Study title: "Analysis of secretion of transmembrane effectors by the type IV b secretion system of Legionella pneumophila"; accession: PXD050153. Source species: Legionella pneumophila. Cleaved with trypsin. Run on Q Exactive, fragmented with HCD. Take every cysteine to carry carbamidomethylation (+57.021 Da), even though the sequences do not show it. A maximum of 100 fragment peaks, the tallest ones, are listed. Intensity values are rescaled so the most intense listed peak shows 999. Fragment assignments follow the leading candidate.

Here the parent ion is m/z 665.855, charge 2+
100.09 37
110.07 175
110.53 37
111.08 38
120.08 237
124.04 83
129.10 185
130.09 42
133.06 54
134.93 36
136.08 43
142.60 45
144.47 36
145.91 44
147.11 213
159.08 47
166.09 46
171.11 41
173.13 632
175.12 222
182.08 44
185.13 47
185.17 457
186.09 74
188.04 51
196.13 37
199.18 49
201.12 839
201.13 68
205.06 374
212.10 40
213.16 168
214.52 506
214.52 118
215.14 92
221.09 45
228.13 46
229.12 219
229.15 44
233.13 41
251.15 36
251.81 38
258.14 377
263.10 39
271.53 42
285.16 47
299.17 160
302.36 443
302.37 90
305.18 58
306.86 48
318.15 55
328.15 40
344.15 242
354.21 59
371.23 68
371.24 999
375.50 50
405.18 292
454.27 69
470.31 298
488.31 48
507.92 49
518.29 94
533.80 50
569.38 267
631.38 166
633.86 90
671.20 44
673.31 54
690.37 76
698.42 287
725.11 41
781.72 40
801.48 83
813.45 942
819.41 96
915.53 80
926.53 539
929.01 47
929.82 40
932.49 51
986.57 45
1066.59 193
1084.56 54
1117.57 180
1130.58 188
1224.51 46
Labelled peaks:
y3: 371.24
y7: 813.45
b2: 201.12
a2: 173.13
y8: 926.53
b3: 258.14
int(GM[Oxidation]): 205.06
y4: 470.31
b4: 405.18
y6: 698.42
y5: 569.38
int(DEV): 344.15
y1: 175.12
int(ID): 229.12
y10-CH4SO: 1066.59
y10: 1130.58
precursor-CH4SO^2+: 633.86
b5-CH4SO: 454.27
y3-NH3: 354.21
int(LGM[Oxidation]): 318.15
int(LG): 171.11
Potential peptides: {"SLGM[Oxidation]IDEVVPVR": "99%"}
Theoretical neutral mass: 1329.6962 Da
Matched intensity: 55%
Cleavages seen: 9 of 11
Order not shown by the fragments: S1-L2, P10-V11